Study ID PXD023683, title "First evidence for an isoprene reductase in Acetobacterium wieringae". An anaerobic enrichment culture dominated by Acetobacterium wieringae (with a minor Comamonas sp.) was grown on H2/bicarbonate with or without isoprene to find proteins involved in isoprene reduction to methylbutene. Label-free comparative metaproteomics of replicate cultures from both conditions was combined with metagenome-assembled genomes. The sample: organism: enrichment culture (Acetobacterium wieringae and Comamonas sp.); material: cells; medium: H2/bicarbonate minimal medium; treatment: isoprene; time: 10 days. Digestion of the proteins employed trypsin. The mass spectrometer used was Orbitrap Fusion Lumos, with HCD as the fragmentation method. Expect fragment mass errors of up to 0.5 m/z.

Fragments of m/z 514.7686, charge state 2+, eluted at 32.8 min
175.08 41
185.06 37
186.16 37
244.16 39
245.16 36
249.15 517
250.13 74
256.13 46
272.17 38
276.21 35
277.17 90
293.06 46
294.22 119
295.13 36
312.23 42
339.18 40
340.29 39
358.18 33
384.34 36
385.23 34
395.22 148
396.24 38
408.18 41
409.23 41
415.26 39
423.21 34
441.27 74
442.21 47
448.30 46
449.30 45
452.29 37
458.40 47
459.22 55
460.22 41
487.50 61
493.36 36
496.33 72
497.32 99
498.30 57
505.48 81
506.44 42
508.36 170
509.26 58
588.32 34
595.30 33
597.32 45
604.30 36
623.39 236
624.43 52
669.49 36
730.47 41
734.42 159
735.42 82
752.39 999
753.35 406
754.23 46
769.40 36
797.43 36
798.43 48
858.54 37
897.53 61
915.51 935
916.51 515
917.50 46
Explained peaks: 294.22: y2 +FK; 395.22: y3 +T; 508.36: y4 +L; 623.39: y5 +D; 752.39: y6 +E; 915.51: y7 +Y; 277.17: b2 +IY; 276.21: y2-H2O; 734.42: y6-H2O; 897.53: y7-H2O; 249.15: a2; 505.48: precursor-H2O^2; 396.24: y3 isotope; 509.26: y4 isotope; 624.43: y5 isotope; 753.35: y6 isotope; 916.51: y7 isotope
Sequences that fit:
- IYEDLTFK	99%
Matched intensity: 68%
Bond coverage: 6 of 7
Measured neutral mass: 1027.523 Da